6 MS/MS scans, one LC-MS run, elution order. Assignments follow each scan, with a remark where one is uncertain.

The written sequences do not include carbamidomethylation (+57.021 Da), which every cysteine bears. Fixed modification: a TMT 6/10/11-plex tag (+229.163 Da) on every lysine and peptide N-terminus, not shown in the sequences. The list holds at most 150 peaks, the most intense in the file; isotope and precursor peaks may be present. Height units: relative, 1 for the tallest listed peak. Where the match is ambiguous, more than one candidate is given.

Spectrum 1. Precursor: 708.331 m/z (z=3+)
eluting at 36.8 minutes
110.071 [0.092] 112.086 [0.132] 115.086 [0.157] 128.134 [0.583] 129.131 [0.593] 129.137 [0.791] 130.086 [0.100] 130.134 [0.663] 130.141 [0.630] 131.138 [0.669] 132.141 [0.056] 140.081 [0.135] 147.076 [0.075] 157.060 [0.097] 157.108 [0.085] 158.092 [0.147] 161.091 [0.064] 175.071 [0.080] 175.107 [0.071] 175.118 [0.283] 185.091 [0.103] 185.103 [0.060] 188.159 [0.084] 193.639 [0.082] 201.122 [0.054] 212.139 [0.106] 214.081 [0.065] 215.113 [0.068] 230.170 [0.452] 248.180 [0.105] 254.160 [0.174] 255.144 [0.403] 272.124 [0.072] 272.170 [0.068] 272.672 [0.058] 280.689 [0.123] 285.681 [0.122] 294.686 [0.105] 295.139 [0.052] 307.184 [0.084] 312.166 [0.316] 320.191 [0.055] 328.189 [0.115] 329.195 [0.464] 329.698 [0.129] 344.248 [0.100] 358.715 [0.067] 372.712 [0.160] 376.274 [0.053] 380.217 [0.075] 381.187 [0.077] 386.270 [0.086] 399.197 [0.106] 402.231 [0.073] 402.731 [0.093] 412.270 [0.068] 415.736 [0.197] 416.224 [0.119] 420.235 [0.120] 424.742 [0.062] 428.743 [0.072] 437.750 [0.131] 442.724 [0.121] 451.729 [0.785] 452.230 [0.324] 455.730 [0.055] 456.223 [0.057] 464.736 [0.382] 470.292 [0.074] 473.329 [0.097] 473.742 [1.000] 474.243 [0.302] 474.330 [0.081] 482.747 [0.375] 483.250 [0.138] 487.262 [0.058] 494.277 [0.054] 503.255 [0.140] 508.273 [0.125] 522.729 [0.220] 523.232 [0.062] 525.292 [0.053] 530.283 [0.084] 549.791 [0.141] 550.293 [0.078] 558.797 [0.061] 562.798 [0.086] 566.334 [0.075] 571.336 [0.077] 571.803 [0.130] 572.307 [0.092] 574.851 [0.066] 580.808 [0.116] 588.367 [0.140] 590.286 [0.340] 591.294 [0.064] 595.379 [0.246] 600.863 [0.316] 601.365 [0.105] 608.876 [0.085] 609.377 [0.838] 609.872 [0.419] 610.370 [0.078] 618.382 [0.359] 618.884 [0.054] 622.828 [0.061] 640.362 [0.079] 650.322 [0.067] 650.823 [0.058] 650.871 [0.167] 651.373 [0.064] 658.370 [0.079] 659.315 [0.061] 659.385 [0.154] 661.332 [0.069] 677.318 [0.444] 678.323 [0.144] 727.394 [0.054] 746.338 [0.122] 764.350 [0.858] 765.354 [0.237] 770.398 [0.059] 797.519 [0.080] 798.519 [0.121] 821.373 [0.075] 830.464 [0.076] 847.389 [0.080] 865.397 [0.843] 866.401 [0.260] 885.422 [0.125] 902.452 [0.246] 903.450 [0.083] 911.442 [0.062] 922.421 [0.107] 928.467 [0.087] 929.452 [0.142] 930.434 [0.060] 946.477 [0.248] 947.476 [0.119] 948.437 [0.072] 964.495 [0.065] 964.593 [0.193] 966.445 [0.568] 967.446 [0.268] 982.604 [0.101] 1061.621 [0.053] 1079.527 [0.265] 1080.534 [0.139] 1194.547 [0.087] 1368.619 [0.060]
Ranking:
  RTTSS(ph)SDLTTSSSSSGPR 70%
  RTTS(ph)SSDLTTSSSSSGPR 20%
These differ only in where the modification sits.
Protein's organism: Homo sapiens
Interpreted peaks (first sequence): 175.118: y1 +R | 272.170: y2 +P | 329.195: y3 +G | 416.224: y4 +S | 503.255: y5 +S | 590.286: y6 +S | 677.318: y7 +S | 764.350: y8 +S | 865.397: y9 +T | 966.445: y10 +T | 1079.527: y11 +L | 1194.547: y12 +D | 386.270: b1 +R | 193.639: b1²⁺ | 588.367: b3 +TT | 294.686: b3²⁺ | 522.729: b7²⁺ | 157.108: y1-H2O | 158.092: y1-NH3 | 254.160: y2-H2O | 255.144: y2-NH3 | 312.166: y3-NH3 | 399.197: y4-NH3 | 746.338: y8-H2O | 847.389: y9-H2O | 948.437: y10-H2O | 470.292: b2-NH3 | 571.336: b3-NH3 | 285.681: b3-H2O²⁺ | 658.370: b4-NH3 | 372.712: b5-H3PO4²⁺ | 946.477: b7-H3PO4 | 473.742: b7-H3PO4²⁺ | 530.283: b8-H3PO4²⁺ | 580.808: b9-H3PO4²⁺ | 147.076: int(SS-CO) | 157.060: int(SS-H2O) | 175.071: int(SS) | 112.086: imm. R-NH3 | 230.170: cleaved tag | 128.134: reporter | 129.131: reporter | 129.137: reporter | 130.134: reporter | 130.141: reporter | 131.138: reporter | 132.141: reporter 13C | 474.243: b7-H3PO4²⁺ 13C | 523.232: b7²⁺ 13C | 591.294: y6 13C | 678.323: y7 13C | 765.354: y8 13C | 866.401: y9 13C | 947.476: b7-H3PO4 13C | 967.446: y10 13C | 1080.534: y11 13C

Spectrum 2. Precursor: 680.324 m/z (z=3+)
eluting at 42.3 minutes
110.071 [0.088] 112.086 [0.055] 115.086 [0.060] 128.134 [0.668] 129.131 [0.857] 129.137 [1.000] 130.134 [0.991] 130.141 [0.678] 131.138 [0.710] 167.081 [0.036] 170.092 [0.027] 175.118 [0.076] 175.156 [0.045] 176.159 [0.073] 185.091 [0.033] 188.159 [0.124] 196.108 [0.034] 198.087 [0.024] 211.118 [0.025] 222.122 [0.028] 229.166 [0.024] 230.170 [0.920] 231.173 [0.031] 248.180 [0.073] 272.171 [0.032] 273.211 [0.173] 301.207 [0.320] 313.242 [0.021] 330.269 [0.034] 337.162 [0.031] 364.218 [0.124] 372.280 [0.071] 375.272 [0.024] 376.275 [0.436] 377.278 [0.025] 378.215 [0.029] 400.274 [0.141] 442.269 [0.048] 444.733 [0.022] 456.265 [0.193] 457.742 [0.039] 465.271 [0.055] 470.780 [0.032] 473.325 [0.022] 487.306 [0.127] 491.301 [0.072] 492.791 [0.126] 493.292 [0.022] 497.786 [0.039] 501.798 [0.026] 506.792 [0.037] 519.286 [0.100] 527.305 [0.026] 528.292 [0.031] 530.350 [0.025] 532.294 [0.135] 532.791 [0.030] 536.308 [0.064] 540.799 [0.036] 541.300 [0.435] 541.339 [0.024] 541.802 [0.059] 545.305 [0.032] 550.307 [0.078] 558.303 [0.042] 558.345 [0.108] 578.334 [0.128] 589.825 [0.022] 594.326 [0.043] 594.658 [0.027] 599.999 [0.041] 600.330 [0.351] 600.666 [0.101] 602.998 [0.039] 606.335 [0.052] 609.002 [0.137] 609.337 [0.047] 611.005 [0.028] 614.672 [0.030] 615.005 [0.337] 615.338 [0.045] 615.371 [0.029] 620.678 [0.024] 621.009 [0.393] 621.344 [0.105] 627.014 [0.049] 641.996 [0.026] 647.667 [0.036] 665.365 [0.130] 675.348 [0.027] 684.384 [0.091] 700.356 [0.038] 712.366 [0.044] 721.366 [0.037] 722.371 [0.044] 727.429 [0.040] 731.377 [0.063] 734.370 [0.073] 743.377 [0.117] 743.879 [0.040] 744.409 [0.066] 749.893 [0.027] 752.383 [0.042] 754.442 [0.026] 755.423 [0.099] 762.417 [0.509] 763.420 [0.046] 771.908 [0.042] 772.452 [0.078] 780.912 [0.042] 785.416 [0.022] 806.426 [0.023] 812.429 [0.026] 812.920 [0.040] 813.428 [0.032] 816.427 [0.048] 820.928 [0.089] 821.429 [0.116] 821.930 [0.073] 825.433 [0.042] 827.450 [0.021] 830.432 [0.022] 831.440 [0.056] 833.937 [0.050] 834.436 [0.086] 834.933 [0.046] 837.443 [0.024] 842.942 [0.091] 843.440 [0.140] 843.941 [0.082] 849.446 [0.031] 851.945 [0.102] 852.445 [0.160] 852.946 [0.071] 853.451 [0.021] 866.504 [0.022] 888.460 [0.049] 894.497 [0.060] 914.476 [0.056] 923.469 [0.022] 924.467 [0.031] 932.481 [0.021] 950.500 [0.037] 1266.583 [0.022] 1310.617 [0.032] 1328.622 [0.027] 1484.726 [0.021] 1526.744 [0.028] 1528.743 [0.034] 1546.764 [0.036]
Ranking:
  AVSAGS(ph)ARTS(ph)PSSDK 80%
  AVSAGSART(ph)S(ph)PSSDK 10%
  AVSAGS(ph)ART(ph)SPSSDK 10%
These differ only in where the modification sits.
Protein's organism: Homo sapiens
Interpreted peaks (first sequence): 376.275: y1 +K | 491.301: y2 +D | 578.334: y3 +S | 665.365: y4 +S | 762.417: y5 +P | 301.207: b1 +A | 400.274: b2 +V | 487.306: b3 +S | 558.345: b4 +A | 615.371: b5 +G | 744.409: y5-H2O | 831.440: y6-H3PO4 | 932.481: y7-H3PO4 | 684.384: b6-H3PO4 | 755.423: b7-H3PO4 | 456.265: b8-H3PO4²⁺ | 506.792: b9-H3PO4²⁺ | 273.211: a1 | 372.280: a2 | 530.350: a4 | 647.667: p-H3PO4³⁺ | 112.086: imm. R-NH3 | 230.170: cleaved tag | 128.134: reporter | 129.131: reporter | 129.137: reporter | 130.134: reporter | 130.141: reporter | 131.138: reporter | 231.173: cleaved tag 13C | 377.278: y1 13C | 763.420: y5 13C

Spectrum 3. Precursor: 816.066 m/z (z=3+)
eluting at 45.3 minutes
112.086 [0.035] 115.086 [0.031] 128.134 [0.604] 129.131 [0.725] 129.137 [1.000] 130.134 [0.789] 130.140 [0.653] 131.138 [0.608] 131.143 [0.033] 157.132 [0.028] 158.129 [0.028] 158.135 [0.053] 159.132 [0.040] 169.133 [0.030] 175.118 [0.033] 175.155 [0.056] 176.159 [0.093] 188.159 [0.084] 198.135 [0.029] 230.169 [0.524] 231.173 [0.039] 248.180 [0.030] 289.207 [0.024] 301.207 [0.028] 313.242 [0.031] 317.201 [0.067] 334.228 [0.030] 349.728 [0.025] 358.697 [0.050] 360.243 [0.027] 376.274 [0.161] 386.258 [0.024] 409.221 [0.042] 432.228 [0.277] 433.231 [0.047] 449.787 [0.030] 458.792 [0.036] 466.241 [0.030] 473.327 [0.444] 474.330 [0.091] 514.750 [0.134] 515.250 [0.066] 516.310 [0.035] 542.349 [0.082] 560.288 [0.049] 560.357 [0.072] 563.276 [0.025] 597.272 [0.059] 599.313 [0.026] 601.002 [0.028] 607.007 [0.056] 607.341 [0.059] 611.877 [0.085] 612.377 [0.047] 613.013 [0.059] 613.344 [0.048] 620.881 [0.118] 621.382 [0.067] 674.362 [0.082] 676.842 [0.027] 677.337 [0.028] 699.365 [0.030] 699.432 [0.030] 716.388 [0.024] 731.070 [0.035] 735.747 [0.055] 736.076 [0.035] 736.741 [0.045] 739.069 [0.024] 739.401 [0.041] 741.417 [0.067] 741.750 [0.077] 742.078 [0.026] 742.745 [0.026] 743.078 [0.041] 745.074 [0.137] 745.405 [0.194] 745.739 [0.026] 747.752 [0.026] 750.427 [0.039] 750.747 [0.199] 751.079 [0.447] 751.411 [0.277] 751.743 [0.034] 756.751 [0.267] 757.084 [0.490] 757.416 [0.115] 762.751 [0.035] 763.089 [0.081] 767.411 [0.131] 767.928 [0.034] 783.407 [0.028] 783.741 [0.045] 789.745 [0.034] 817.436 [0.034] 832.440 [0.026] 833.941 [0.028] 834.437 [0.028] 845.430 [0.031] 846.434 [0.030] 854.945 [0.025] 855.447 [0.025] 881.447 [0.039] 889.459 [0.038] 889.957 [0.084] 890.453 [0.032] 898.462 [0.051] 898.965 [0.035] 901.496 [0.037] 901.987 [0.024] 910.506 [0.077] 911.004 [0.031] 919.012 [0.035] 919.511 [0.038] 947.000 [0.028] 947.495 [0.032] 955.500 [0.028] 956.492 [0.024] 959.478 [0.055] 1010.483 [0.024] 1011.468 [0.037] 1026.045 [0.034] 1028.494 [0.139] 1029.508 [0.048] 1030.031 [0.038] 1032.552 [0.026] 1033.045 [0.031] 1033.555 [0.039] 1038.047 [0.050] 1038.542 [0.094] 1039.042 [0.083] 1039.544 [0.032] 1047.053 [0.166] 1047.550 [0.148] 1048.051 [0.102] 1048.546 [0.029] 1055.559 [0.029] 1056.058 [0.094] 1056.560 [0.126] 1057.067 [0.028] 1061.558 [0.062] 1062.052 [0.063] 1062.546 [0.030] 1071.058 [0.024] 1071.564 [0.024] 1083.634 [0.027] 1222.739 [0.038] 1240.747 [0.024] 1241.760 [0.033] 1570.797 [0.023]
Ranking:
  SDQRENS(ph)PVQS(ph)IRSPK 50%
  SDQRENS(ph)PVQSIRS(ph)PK 45%
These differ only in where the modification sits.
Protein's organism: Homo sapiens
Interpreted peaks (first sequence): 376.274: y1 +K | 473.327: y2 +P | 560.357: y3 +S | 317.201: b1 +S | 432.228: b2 +D | 560.288: b3 +Q | 716.388: b4 +R | 358.697: b4²⁺ | 845.430: b5 +E | 959.478: b6 +N | 542.349: y3-H2O | 699.432: y4-NH3 | 349.728: y4-H2O²⁺ | 449.787: y6-H3PO4²⁺ | 1222.739: y9-H3PO4 | 611.877: y9-H3PO4²⁺ | 699.365: b4-NH3 | 1028.494: b7-H3PO4 | 514.750: b7-H3PO4²⁺ | 563.276: b8-H3PO4²⁺ | 676.842: b10-H3PO4²⁺ | 289.207: a1 | 817.436: a5 | 783.407: p-H3PO4³⁺ | 112.086: imm. R-NH3 | 230.169: cleaved tag | 128.134: reporter | 129.131: reporter | 129.137: reporter | 130.134: reporter | 130.140: reporter | 131.138: reporter | 131.143: reporter | 231.173: cleaved tag 13C | 433.231: b2 13C | 474.330: y2 13C | 515.250: b7-H3PO4²⁺ 13C | 612.377: y9-H3PO4²⁺ 13C | 677.337: b10-H3PO4²⁺ 13C | 783.741: p-H3PO4³⁺ 13C | 846.434: b5 13C

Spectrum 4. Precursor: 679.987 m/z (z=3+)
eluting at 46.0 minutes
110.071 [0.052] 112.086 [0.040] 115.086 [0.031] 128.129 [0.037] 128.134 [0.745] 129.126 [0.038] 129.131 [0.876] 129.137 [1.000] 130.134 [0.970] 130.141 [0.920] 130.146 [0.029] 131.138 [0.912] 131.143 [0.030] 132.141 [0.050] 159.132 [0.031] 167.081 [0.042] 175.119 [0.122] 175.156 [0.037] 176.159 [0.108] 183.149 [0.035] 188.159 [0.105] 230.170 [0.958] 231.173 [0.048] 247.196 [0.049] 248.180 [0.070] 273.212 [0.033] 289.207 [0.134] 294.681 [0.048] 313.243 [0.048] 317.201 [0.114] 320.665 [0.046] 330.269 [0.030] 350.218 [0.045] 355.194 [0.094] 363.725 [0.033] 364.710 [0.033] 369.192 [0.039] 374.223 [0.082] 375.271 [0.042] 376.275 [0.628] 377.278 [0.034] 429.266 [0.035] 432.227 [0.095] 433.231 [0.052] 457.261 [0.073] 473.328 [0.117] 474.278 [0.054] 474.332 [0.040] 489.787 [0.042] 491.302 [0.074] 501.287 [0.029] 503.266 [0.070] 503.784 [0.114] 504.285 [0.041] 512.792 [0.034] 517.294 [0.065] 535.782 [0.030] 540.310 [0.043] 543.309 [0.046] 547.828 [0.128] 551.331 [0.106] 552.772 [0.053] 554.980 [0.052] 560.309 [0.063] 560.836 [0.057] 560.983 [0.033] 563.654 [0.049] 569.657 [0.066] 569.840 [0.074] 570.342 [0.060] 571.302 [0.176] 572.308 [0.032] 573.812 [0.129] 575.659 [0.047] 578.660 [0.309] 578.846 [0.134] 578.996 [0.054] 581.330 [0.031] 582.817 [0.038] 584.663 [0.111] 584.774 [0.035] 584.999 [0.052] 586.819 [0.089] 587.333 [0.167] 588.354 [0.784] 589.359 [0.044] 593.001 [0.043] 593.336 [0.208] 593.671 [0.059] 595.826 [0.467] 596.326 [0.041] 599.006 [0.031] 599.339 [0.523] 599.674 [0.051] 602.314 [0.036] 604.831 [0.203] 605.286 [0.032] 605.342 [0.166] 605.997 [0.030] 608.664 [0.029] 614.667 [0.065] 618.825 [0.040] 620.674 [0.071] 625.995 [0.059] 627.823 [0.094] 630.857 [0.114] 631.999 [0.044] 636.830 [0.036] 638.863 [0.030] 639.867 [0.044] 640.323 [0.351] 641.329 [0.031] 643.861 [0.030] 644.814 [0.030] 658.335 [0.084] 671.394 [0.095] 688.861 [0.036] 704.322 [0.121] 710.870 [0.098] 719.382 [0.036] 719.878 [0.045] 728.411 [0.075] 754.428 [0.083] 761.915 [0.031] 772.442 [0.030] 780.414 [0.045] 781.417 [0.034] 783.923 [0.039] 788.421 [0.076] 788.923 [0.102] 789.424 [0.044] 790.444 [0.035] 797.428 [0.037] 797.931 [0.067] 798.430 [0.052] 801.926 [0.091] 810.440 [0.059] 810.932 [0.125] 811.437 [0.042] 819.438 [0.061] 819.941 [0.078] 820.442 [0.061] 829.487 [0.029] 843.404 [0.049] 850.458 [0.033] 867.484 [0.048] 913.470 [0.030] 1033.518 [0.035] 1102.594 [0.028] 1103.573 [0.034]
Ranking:
  SGM(ox)NS(ph)PLRTT(ph)PDK 90%
  SGM(ox)NS(ph)PLRT(ph)TPDK 10%
These differ only in where the modification sits.
Formula: C73[13C]8H140N20[15N]2O32P2S
Bonds covered: 7 of 12
Protein's organism: Homo sapiens
Interpreted peaks (first sequence): 376.275: y1 +K | 491.302: y2 +D | 588.354: y3 +P | 294.681: y3²⁺ | 618.825: y8²⁺ | 317.201: b1 +S | 374.223: b2 +G | 584.774: b8²⁺ | 474.278: y2-NH3 | 570.342: y3-H2O | 671.394: y4-H3PO4 | 772.442: y5-H3PO4 | 569.840: y8-H3PO4²⁺ | 457.261: b3-CH4SO | 571.302: b4-CH4SO | 704.322: b5-H3PO4 | 535.782: b8-H3PO4²⁺ | 289.207: a1 | 112.086: imm. R-NH3 | 230.170: cleaved tag | 128.129: reporter | 128.134: reporter | 129.126: reporter | 129.131: reporter | 129.137: reporter | 130.134: reporter | 130.141: reporter | 130.146: reporter | 131.138: reporter | 131.143: reporter | 132.141: reporter 13C | 231.173: cleaved tag 13C | 377.278: y1 13C | 572.308: b4-CH4SO 13C | 589.359: y3 13C

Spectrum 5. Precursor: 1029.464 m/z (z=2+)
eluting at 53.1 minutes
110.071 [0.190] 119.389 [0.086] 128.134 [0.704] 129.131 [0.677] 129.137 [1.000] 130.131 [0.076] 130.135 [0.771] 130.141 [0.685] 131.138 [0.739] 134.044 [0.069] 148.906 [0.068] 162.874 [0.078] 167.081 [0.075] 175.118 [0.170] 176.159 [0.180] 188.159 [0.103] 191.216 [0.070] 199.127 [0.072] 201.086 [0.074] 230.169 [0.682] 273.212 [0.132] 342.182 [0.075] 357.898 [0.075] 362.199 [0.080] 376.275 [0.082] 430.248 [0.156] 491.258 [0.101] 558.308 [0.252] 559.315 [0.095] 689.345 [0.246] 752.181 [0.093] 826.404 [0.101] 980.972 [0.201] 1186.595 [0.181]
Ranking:
  AEQMHQS(ph)FVAETSQR 85%
Formula: C80[13C]4H134N24[15N]O31PS
Bonds covered: 6 of 14
Protein's organism: Homo sapiens
Interpreted peaks: 175.118: y1 +R | 491.258: y4 +TSQ | 430.248: b2 +AE | 558.308: b3 +Q | 689.345: b4 +M | 826.404: b5 +H | 273.212: a1 | 110.071: imm. H | 230.169: cleaved tag | 128.134: reporter | 129.131: reporter | 129.137: reporter | 130.131: reporter | 130.135: reporter | 130.141: reporter | 131.138: reporter | 559.315: b3 13C

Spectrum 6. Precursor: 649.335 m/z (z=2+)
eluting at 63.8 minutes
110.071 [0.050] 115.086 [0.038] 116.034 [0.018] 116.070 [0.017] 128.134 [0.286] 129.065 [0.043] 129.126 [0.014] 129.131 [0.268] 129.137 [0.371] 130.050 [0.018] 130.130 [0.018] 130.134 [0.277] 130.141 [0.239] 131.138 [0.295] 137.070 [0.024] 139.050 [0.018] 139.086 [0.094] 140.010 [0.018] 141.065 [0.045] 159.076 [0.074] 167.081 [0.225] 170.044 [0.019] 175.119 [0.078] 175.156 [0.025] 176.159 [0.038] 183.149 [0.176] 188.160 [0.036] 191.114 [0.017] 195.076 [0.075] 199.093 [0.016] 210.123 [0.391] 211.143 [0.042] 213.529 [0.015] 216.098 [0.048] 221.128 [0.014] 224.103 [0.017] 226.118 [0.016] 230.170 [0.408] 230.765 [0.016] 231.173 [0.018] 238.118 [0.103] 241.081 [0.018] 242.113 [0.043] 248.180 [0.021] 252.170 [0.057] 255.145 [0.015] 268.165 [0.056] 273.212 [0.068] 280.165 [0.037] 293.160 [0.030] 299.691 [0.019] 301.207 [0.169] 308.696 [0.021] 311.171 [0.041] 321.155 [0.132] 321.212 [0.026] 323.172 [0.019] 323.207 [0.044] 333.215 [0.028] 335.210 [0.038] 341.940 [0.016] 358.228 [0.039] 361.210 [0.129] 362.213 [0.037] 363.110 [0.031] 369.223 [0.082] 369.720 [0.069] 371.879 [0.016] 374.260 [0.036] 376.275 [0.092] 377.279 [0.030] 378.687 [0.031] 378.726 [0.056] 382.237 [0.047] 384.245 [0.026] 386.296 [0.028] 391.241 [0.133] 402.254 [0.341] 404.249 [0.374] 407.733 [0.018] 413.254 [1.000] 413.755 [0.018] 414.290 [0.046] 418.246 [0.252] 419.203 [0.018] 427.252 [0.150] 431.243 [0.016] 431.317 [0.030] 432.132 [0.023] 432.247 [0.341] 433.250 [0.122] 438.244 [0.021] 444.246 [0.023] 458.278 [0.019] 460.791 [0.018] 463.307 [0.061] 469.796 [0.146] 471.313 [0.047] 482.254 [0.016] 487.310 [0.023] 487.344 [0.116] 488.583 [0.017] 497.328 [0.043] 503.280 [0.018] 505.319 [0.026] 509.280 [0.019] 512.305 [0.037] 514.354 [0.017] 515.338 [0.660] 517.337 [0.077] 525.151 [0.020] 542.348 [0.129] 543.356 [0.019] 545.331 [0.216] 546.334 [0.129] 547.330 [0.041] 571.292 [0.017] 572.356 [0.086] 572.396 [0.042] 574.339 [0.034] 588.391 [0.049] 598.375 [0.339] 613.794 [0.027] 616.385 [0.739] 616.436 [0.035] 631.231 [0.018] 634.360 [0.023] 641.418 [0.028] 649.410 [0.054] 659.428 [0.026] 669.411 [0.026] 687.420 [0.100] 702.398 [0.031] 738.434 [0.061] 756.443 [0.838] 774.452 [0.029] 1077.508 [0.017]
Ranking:
  ATLTAS(ph)PLGAS 99%
Formula: C50[13C]4H94N12[15N]O21P
Bonds covered: 6 of 10
Protein's organism: Homo sapiens
Interpreted peaks: 444.246: y5 | 301.207: b1 +A | 402.254: b2 +T | 515.338: b3 +L | 616.385: b4 +T | 687.420: b5 +A | 159.076: y2-H2O | 216.098: y3-H2O | 384.245: b2-H2O | 497.328: b3-H2O | 598.375: b4-H2O | 669.411: b5-H2O | 756.443: b6-H3PO4 | 273.212: a1 | 374.260: a2 | 487.344: a3 | 588.391: a4 | 659.428: a5 | 268.165: int(PLG) | 230.170: cleaved tag | 128.134: reporter | 129.126: reporter | 129.131: reporter | 129.137: reporter | 130.130: reporter | 130.134: reporter | 130.141: reporter | 131.138: reporter | 231.173: cleaved tag 13C

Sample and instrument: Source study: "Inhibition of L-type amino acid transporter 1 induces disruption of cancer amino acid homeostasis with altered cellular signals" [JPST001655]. Sampled organism(s): Homo sapiens. Conditions of this sample: material: biliary tract cancer cells; strain: KKU-055; time: 30 min; extract: Fe(III)-IMAC phosphopeptide enrichment. Protein digestion was performed with trypsin. Acquisition instrument: Q Exactive.